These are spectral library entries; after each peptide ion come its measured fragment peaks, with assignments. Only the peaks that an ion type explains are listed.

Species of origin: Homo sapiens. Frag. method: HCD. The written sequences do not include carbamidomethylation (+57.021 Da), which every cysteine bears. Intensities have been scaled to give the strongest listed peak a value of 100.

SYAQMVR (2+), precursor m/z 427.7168
- 136.077 : 21.2 (immonium Y)
- 158.093 : 2.7 (y(1)-NH3)
- 175.120 : 14.6 (y(1))
- 200.104 : 8.6 (internal-AQ)
- 223.109 : 100.0 (a(2))
- 251.104 : 12.9 (b(2))
- 257.163 : 4.0 (y(2)-NH3)
- 274.189 : 3.6 (y(2))
- 331.147 : 4.8 (internal-AQM)
- 388.204 : 3.8 (y(3)-NH3)
- 405.231 : 12.8 (y(3))
- 515.279 : 3.3 (y(4)-H2O)
- 516.265 : 6.5 (y(4)-NH3)
- 533.291 : 16.6 (y(4))
- 587.302 : 3.3 (y(5)-NH3)
- 604.328 : 71.0 (y(5))
- 767.396 : 1.4 (y(6))
Confidence: 0.99